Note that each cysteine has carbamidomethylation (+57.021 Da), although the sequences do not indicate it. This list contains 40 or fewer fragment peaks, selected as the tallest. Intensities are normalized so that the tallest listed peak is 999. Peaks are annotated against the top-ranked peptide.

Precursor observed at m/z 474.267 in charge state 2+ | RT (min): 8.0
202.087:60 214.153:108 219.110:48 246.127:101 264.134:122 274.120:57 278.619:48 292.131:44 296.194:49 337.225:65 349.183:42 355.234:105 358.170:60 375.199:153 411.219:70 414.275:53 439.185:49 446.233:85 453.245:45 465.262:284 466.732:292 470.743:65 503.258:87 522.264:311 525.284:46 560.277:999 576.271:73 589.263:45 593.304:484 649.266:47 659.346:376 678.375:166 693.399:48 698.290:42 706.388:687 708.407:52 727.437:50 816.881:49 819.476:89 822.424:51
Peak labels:
ion	m/z
y(3) +AER	375.199
y(4) +F	522.264
y(5) +A	593.304
y(6) +L	706.388
y(7) +L	819.476
b(3) +QLL	355.234
y(3)-NH3	358.170
y(5)-NH3	576.271
b(3)-H2O	337.225
a(2)	214.153
precursor-H2O²⁺	465.262
int AF	219.110
Proposed sequence: QLLAFAER (confidence 99%)
Modified residues: none
Protein match: Endo-1,4-beta-xylanase Z (xynZ, P10478)
Residues: 581-588
Taxon: Acetivibrio thermocellus
Peptide ends: one end was not made by the enzyme
Order not shown by the fragments: A6-R8

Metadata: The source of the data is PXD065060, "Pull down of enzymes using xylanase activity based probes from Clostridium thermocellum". Sample organism: Acetivibrio thermocellus DSM 2360. Experimental condition: strain: DSM 2360; material: secretome; medium: MTC medium with cellobiose. The proteins had been digested by trypsin. Mass spectrometer used: timsTOF HT.